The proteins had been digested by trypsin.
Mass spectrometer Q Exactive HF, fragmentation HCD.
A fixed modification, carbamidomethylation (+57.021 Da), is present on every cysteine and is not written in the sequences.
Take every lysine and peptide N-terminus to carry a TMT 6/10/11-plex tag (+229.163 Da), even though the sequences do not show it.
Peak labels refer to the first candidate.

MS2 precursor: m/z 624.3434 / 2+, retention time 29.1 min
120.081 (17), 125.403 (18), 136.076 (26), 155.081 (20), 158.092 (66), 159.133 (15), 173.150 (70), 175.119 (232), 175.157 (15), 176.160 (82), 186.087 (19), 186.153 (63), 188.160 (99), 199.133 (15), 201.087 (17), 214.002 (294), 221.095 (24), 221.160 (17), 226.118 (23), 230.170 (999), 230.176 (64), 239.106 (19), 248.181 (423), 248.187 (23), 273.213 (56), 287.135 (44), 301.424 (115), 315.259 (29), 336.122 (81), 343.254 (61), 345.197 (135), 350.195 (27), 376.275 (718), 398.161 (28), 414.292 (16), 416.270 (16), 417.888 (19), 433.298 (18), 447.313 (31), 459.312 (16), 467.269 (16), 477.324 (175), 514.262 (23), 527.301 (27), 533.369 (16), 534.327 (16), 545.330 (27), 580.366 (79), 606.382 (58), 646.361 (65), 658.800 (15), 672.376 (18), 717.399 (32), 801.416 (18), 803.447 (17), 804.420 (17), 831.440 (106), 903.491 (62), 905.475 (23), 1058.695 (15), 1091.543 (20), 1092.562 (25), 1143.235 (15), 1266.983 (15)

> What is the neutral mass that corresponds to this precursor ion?
1246.672 Da; that is (m/z − 1.00728) times 2.

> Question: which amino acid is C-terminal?
The residue is arginine (R).

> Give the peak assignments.
175.119 is y1, 804.420 is y7, 903.491 is y8, 345.197 is b1, 646.361 is b4, 717.399 is b5, 831.440 is b6, 158.092 is y1-NH3, 287.135 is y2-NH3, 514.262 is y4-NH3, 527.301 is b3-H2O, 416.270 is a2, 803.447 is a6, 230.170 is cleaved tag

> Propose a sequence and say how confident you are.
#1 DVTTANLER, very high

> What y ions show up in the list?
y1, y7 and y8.

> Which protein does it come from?
Rap guanine nucleotide exchange factor 3 (Rapgef3, Q8VCC8), residues 693 to 701.